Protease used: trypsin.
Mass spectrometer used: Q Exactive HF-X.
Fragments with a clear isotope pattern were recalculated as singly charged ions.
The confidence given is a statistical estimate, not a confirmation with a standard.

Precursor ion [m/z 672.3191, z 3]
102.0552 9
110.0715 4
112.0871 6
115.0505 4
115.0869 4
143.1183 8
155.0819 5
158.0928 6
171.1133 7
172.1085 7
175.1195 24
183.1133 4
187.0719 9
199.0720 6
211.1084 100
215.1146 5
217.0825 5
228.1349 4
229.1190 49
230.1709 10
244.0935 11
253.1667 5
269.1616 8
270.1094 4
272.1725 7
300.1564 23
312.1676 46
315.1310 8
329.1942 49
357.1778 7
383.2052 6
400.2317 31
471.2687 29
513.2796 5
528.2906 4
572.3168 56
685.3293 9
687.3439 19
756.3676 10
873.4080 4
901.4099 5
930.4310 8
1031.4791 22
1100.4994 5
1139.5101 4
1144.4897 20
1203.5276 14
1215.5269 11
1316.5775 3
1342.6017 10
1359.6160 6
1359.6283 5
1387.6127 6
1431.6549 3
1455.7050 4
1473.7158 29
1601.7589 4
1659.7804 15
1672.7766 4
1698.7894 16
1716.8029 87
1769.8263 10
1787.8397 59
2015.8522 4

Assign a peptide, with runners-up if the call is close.
[Acetyl]-SVAGGEIRGDTGGEDTAAPGR
Confidence: 0.99

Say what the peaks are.
102.0552: a1, 112.0871: R-NH3 immonium, 115.0505: int(GG), 143.1183: int(VA-CO), 155.0819: int(PG), 158.0928: y1-NH3, 171.1133: int(VA), 175.1195: y1, 187.0719: int(GE), 199.0720: int(DT-H2O), 211.1084: b2-H2O, 215.1146: y2-NH3, 217.0825: int(DT), 228.1349: int(VAG), 229.1190: b2, 244.0935: int(GGE), 300.1564: b3, 312.1676: y3-NH3, 315.1310: int(AGGE), 329.1942: y3, 357.1778: b4, 383.2052: y4-NH3, 400.2317: y4, 471.2687: y5, 572.3168: y6, 687.3439: y7, 873.4080: y9, 930.4310: y10, 1031.4791: y11, 1203.5276: y13, 1342.6017: y14-NH3, 1359.6283: y14, 1601.7589: y16

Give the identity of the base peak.
m/z 211.1084 corresponds to b2-H2O, i.e. the first 2 residues (SV), charge 1+ after loss of water.

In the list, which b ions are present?
b2, b3 and b4.

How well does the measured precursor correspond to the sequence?
The deviation from the calculated m/z of 672.3190 is +0.1 ppm.

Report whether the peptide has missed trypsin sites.
The number of missed sites is 1: after R8.